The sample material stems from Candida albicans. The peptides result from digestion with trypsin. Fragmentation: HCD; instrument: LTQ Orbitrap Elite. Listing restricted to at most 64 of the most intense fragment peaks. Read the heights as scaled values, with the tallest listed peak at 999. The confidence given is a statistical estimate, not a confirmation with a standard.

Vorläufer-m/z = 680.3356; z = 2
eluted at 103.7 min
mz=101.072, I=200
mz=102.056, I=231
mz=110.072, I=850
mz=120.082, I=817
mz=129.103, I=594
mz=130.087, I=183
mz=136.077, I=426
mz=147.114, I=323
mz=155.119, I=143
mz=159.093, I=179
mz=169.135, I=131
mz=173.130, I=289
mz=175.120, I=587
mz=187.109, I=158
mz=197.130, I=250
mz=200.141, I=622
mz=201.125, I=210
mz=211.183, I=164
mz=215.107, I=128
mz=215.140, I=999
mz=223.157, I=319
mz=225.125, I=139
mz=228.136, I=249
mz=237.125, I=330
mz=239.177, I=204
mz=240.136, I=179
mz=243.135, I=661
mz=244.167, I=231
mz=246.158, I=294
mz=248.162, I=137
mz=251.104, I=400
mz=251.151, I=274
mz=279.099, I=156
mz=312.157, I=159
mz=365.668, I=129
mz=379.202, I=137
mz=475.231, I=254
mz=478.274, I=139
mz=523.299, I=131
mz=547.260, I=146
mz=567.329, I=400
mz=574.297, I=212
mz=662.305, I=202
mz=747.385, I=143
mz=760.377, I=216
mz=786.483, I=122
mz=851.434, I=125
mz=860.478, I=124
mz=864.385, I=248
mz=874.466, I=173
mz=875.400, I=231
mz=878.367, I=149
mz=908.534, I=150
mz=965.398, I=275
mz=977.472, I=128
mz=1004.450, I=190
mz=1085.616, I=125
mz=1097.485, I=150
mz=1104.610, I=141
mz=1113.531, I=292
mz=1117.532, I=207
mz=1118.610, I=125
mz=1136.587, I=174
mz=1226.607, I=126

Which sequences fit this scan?
LELEDWVANDR
Certainty: secure

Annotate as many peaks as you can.
* 175.120 = y1
* 475.231 = y4
* 574.297 = y5
* 760.377 = y6
* 875.400 = y7
* 1004.450 = y8
* 1117.532 = y9
* 243.135 = b2
* 225.125 = b2-H2O
* 215.140 = a2
* 102.056 = imm(E)
* 159.093 = imm(W)

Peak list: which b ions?
b2.

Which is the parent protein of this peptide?
ATPase expression protein 2, mitochondrial (CAALFM_C306740WA, Q5ADL2), residues 611 to 621.

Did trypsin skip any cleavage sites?
Zero.

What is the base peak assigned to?
At m/z 215.140 the ion is a2, which denotes the first 2 residues (LE), charge 1+, minus CO.